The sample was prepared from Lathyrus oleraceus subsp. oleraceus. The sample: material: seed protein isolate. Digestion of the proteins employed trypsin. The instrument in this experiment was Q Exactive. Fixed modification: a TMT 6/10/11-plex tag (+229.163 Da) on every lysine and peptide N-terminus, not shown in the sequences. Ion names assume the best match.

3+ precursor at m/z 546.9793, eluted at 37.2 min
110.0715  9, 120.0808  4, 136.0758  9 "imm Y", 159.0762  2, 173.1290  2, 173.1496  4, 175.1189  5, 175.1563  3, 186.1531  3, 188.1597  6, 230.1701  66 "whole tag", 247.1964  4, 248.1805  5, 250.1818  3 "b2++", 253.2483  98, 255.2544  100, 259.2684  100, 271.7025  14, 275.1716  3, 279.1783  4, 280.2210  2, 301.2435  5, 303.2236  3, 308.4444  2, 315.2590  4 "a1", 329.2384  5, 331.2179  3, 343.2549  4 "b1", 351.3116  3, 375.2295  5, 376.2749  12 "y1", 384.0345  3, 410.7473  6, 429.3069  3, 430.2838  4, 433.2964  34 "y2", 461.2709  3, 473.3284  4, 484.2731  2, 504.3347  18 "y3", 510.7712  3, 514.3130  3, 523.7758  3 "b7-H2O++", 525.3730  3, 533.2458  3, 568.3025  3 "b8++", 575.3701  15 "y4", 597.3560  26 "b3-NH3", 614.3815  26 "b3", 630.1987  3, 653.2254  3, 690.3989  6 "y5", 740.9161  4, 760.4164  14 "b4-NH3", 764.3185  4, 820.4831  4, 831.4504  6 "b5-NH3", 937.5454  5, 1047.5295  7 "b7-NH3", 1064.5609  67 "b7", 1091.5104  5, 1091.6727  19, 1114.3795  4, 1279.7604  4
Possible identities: {"IRDYATDAAGK": "firm"}
Theoretical neutral mass: 1637.9143 Da; Matched intensity: 40%; Source protein: Uncharacterized protein (KIW84_040763, A0A9D5AKI1); Residues whose order the peaks leave open: Y4-T6